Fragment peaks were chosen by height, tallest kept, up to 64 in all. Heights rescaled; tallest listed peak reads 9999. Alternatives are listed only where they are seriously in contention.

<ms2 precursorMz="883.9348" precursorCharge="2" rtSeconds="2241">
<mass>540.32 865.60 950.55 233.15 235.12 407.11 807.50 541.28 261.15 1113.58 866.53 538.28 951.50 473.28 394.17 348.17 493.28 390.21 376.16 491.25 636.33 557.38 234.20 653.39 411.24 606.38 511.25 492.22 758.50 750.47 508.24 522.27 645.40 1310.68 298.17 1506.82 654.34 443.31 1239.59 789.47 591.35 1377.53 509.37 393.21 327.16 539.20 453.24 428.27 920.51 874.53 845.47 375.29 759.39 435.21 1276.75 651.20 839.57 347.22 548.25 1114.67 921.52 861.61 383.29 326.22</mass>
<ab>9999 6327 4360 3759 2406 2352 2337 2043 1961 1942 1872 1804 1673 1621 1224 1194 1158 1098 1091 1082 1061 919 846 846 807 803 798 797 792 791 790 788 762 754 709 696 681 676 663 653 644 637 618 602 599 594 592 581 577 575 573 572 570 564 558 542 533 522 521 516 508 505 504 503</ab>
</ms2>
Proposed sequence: FIETYYPEAIPHLSS - 99%
Modifications: none | Formula: C84H119N17O25 | Intensity explained: 46% | Bonds covered: 8 of 14 | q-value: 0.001 | Observed mass: 1765.855 Da | Cleavage: one end was not made by the enzyme | Order taken from the database: F1-I2, P7-A9, H12-S15
Peak annotations:
443.31: y4
540.32: y5
653.39: y6
950.55: y9
1113.58: y10
557.38: y10++
1276.75: y11
1506.82: y13
261.15: b2
390.21: b3
491.25: b4
654.34: b5
522.27: y5-H2O
548.25: y10-H2O++
473.28: b4-H2O
636.33: b5-H2O
233.15: a2
789.47: a6
541.28: y5 13C
951.50: y9 13C

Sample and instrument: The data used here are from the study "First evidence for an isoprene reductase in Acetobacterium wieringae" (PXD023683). Sample details: organism: enrichment culture (Acetobacterium wieringae and Comamonas sp.); material: cells; medium: H2/bicarbonate minimal medium; treatment: no isoprene; time: 10 days. Proteolysis was carried out with trypsin. Note that the data were acquired on Orbitrap Fusion Lumos with HCD fragmentation. Expect fragment mass errors of up to 0.5 m/z.